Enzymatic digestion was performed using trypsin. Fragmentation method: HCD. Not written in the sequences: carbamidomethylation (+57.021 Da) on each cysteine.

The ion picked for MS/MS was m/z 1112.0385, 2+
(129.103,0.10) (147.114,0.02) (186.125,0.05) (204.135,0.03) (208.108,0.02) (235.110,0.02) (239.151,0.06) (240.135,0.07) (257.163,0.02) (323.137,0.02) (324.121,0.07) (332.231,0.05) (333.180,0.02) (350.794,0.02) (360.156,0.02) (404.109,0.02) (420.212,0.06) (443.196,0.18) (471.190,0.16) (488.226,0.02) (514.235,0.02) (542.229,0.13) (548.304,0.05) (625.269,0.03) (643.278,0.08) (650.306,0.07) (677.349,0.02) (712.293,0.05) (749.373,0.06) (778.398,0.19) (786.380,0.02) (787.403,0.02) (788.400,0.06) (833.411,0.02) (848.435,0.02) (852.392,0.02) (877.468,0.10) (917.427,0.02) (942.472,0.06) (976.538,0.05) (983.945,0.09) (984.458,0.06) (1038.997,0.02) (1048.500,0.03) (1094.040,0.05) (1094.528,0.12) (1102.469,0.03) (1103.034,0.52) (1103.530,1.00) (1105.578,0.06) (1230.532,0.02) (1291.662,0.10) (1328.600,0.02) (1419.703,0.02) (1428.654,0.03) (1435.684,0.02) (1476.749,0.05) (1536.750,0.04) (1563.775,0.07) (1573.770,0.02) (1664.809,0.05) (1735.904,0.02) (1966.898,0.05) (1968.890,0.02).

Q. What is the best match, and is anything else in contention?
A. QPDFATSGQWEVVTESEGKK (secure, 98%)

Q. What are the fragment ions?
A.
- y1-H2O, 129.103
- y1, 147.114
- internal GK, 186.125
- b2-H2O, 208.108
- b3-H2O, 323.137
- b3-NH3, 324.121
- y3, 332.231
- internal PDF, 360.156
- b4-NH3, 471.190
- b5-NH3, 542.229
- y5, 548.304
- b6-NH3, 643.278
- y6, 677.349
- y7, 778.398
- y8, 877.468
- y9, 976.538
- b19(2+), 1038.997
- precursor-H2O(2+), 1103.034
- precursor-NH3(2+), 1103.530
- y10, 1105.578
- y11, 1291.662
- b12-H2O, 1328.600
- y12, 1419.703
- b13-NH3, 1428.654
- y13, 1476.749
- y14, 1563.775
- y15, 1664.809

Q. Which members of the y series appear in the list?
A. y1, y3, y5, y6, y7, y8, y9, y10, y11, y12, y13, y14 and y15.